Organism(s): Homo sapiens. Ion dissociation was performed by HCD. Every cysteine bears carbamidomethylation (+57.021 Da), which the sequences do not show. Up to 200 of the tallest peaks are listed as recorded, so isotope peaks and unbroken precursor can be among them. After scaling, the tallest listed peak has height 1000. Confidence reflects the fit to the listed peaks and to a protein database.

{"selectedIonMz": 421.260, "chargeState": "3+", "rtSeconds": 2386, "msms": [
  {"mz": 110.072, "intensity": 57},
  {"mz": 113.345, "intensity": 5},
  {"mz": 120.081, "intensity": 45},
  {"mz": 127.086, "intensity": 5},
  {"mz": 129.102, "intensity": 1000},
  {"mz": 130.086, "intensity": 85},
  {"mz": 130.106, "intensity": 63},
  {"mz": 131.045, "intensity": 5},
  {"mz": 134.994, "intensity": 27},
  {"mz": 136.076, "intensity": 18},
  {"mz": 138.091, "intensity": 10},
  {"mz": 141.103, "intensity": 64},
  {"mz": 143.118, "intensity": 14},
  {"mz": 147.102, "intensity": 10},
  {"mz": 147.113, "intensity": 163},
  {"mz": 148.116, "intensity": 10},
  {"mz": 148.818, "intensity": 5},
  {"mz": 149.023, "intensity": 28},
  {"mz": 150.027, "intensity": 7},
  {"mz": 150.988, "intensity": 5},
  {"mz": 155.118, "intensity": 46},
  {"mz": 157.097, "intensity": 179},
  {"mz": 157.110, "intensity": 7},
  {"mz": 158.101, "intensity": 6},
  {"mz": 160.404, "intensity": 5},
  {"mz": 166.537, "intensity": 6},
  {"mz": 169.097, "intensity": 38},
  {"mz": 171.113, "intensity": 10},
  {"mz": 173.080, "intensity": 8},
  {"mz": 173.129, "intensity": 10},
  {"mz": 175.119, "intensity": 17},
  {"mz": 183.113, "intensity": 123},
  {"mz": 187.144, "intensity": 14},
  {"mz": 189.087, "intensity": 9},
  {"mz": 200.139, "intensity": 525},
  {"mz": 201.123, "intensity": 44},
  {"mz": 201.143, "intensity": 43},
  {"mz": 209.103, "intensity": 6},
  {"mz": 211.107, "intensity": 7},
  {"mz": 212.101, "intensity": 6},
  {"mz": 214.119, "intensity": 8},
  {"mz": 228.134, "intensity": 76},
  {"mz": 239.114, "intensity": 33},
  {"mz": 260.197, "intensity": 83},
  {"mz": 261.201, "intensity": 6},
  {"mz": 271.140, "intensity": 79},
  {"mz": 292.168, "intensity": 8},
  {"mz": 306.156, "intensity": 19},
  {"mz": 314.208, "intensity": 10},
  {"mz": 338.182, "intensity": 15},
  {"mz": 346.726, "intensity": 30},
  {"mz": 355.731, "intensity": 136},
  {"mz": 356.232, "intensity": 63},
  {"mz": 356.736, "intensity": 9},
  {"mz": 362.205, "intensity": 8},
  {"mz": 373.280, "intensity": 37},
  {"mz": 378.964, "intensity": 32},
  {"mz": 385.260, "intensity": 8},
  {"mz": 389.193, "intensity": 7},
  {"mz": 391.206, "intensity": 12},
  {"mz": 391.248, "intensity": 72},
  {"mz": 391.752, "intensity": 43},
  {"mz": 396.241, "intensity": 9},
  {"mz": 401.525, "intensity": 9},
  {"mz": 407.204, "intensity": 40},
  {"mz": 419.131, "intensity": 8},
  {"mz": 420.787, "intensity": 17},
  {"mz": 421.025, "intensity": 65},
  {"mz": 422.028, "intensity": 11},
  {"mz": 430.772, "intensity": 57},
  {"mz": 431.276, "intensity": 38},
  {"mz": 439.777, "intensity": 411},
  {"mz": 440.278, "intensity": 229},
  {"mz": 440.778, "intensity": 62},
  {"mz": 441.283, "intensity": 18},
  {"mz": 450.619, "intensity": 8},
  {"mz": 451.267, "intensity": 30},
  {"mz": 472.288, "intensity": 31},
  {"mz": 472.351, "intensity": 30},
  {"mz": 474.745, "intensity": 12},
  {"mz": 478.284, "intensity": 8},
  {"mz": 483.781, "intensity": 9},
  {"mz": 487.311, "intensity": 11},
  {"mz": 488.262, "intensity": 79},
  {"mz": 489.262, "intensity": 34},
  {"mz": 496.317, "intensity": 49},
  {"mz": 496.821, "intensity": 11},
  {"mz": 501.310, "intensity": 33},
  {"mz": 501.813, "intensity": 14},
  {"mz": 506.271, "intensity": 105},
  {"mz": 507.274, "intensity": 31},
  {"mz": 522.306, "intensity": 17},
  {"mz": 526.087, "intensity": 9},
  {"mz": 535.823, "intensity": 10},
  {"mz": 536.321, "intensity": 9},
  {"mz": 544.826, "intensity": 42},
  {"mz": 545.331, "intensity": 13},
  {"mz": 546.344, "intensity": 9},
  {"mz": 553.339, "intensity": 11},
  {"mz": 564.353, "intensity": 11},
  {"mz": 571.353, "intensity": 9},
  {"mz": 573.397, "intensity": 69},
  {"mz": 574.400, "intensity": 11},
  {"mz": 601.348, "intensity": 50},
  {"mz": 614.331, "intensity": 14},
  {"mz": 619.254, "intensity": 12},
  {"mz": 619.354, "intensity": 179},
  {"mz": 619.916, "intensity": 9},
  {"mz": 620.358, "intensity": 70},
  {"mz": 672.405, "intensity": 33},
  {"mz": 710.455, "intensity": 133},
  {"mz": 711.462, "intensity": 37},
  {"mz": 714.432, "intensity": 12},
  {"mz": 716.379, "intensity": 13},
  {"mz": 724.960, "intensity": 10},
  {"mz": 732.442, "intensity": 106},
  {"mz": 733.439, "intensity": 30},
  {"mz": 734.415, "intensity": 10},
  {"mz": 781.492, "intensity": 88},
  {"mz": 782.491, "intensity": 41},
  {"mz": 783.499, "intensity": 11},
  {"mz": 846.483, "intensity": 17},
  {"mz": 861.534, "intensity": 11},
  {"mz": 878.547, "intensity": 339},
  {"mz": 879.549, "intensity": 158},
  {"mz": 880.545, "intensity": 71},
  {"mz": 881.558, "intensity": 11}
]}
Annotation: 147.113: y1 +K, 260.197: y2 +I, 373.280: y3 +I, 187.144: y3^2+, 472.351: y4 +V, 573.397: y5 +T, 710.455: y6 +H, 355.731: y6^2+, 781.492: y7 +A, 391.248: y7^2+, 878.547: y8 +P, 439.777: y8^2+, 496.317: y9^2+ +L, 553.339: y10^2+ +N, 157.097: b2 +GV, 271.140: b3 +N, 130.086: y1-NH3, 346.726: y6-H2O^2+, 430.772: y8-H2O^2+, 487.311: y9-H2O^2+, 544.826: y10-NH3^2+, 129.102: a2, 141.103: PA-CO internal, 169.097: PA internal, 173.129: TV-CO internal, 183.113: TV-H2O internal, 200.139: NL-CO internal, 201.123: TV internal, 209.103: AH internal, 214.119: VN internal, 228.134: NL internal, 239.114: HT internal, 306.156: PAH internal, 314.208: TVI internal, 338.182: HTV internal, 407.204: PAHT internal, 451.267: HTVI internal, 506.271: PAHTV internal, 619.354: PAHTVI internal, 110.072: immonium H, 130.106: a2 isotope, 148.116: y1 isotope, 158.101: b2 isotope, 201.143: NL-CO internal isotope, 261.201: y2 isotope, 356.232: y6^2+ isotope, 356.736: y6^2+ 2nd isotope, 391.752: y7^2+ isotope, 431.276: y8-H2O^2+ isotope, 440.278: y8^2+ isotope, 440.778: y8^2+ 2nd isotope, 441.283: y8^2+ 3rd isotope, 496.821: y9^2+ isotope, 507.274: PAHTV internal isotope, 545.331: y10-NH3^2+ isotope, 574.400: y5 isotope, 620.358: PAHTVI internal isotope, 711.462: y6 isotope, 782.491: y7 isotope, 783.499: y7 2nd isotope, 879.549: y8 isotope, 880.545: y8 2nd isotope
First choice: GVNLPAHTVIIK (high)
Mods: none | Formula: C58H100N16O15 | Precursor neutral mass: 1260.758 Da | Residues whose order the peaks leave open: G1-V2